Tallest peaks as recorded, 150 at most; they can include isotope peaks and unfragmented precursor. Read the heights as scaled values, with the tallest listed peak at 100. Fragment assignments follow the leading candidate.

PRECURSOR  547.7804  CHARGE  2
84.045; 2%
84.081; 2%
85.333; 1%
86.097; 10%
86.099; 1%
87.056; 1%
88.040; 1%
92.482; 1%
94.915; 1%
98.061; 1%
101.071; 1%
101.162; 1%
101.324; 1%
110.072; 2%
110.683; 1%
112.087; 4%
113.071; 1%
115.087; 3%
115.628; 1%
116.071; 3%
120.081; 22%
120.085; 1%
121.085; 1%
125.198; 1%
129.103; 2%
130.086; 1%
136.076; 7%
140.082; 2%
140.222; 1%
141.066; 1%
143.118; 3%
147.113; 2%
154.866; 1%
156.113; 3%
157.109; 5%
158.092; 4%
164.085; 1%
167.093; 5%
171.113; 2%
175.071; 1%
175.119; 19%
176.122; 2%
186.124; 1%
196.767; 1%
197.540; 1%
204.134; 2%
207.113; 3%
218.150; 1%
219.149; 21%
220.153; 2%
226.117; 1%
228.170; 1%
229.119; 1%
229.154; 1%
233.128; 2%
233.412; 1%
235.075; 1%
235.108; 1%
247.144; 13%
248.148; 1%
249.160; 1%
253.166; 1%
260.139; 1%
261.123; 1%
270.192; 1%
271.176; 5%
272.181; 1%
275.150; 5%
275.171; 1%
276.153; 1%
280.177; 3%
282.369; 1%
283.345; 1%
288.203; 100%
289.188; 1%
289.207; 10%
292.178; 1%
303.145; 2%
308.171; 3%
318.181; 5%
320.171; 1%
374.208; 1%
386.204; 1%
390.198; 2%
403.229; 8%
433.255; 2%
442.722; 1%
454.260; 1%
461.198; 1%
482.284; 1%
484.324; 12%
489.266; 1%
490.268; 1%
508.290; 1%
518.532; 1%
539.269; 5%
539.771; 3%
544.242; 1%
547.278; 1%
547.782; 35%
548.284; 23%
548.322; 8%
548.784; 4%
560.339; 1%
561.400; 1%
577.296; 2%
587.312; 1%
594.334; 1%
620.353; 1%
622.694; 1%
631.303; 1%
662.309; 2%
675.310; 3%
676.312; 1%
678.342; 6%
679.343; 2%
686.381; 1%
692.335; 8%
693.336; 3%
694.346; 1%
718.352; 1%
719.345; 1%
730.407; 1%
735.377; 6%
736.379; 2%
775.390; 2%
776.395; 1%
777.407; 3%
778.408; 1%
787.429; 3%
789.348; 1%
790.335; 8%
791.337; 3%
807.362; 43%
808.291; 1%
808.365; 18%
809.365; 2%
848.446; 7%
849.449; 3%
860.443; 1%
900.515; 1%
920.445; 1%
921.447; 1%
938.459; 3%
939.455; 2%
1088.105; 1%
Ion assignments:
86.097,Imm-L/I
88.040,Imm-D
112.087,Imm-R-NH3
136.076,Imm-Y
143.118,int(LG-CO)
157.109,y(1)-H2O
158.092,y(1)-NH3
171.113,int(LG)
175.119,y(1)
176.122,y(1) isotope
229.119,int(DL)
270.192,y(2)-H2O
271.176,y(2)-NH3
272.181,y(2)-NH3 isotope
288.203,y(2)
289.207,y(2) isotope
292.178,a(2)
303.145,y(5)++
320.171,b(2)
386.204,y(3)-NH3
403.229,y(3)
433.255,b(3)
539.269,precursor-NH3++
539.771,precursor-NH3++ isotope
547.782,precursor++
548.284,precursor++ isotope
548.784,precursor++ 2nd isotope
662.309,y(6)
675.310,b(6)-NH3
676.312,b(6)-NH3 isotope
692.335,b(6)
693.336,b(6) isotope
775.390,y(7)
776.395,y(7) isotope
789.348,b(7)-H2O
790.335,b(7)-NH3
791.337,b(7)-NH3 isotope
807.362,b(7)
808.365,b(7) isotope
809.365,b(7) 2nd isotope
920.445,b(8)
921.447,b(8) isotope
938.459,y(8)
939.455,y(8) isotope
Potential peptides:
- RYLGSDDLR | 0.90
Precursor error: -4.9 ppm | Cleavages seen: 7 of 8 | Neutral mass: 1093.546 Da
Another precursor seems to contribute: FVAVTSSNAAK/2 at m/z 547.80, with y(1) 147.113, y(2) 218.150, b(2) 247.144, y(3) 289.188, b(3) 318.181, y(6) 577.296, y(7) 678.342, y(8) 777.407, y(9) 848.446

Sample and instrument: The specimen is from Dicentrarchus labrax. Sample details: material: liver; time: 85 days of feeding. Protease used: trypsin. Instrument of acquisition: Q Exactive.